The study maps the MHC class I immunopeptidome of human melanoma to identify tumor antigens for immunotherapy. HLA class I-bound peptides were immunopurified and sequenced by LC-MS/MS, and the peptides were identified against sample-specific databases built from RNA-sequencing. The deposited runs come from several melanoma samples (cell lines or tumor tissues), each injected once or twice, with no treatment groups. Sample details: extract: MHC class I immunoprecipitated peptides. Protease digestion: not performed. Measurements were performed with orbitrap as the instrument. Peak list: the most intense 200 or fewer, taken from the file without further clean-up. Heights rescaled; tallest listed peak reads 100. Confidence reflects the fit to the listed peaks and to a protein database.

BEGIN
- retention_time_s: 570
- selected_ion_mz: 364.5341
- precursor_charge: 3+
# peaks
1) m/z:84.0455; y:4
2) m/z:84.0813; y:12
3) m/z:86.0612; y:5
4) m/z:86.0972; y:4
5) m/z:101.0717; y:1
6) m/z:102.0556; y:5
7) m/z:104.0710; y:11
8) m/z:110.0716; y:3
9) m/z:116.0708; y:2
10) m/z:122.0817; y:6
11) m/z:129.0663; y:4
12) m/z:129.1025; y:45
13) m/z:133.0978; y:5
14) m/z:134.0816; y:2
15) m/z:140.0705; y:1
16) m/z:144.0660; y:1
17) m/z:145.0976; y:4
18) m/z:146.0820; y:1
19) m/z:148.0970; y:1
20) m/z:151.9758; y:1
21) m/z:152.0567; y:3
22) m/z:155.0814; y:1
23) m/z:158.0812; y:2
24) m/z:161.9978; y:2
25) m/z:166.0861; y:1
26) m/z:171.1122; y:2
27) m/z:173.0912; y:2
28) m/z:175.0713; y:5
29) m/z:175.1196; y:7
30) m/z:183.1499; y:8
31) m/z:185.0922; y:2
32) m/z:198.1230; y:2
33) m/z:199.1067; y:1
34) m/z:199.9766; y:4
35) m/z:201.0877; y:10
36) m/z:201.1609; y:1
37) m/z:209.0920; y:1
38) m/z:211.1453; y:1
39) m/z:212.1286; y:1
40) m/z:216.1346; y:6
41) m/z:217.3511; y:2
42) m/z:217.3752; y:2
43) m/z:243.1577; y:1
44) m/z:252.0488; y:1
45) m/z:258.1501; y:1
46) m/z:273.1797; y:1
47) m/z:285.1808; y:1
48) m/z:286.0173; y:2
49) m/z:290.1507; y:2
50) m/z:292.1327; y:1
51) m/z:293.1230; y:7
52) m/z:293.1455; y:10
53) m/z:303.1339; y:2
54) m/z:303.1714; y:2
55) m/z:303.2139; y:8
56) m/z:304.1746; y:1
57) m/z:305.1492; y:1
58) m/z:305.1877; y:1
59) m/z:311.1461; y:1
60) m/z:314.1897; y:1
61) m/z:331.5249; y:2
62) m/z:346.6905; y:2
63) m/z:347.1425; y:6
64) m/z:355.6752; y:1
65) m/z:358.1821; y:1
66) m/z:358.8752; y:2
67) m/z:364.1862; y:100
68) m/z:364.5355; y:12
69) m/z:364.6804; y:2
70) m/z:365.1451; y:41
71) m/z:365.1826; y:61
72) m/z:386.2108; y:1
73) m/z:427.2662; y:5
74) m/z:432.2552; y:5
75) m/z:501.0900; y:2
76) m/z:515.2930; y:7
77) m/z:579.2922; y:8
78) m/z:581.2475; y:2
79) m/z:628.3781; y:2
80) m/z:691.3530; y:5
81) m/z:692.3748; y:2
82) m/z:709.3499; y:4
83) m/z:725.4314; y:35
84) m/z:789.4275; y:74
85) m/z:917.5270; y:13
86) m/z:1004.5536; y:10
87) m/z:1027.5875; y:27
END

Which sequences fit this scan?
{"SSKPIM[Oxidation]EKR": "99%"}

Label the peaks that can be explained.
- y1 +R, 175.1196
- y2 +K, 303.2139
- y3 +E, 432.2552
- y4 +M[Oxidation], 579.2922
- y4^2, 290.1507
- y5 +I, 692.3748
- y5^2, 346.6905
- y6 +P, 789.4275
- y7 +K, 917.5270
- y8 +S, 1004.5536
- b2 +SS, 175.0713
- b3 +K, 303.1714
- y4-64, 515.2930
- y4-64^2, 258.1501
- y5-64, 628.3781
- y6-64, 725.4314
- y6-18^2, 386.2108
- precursor^3, 364.5355
- int. PIM[Oxidation], 358.1821
- imm E-18, 84.0455
- imm K-17, 84.0813
- imm L/I, 86.0972
- imm E, 102.0556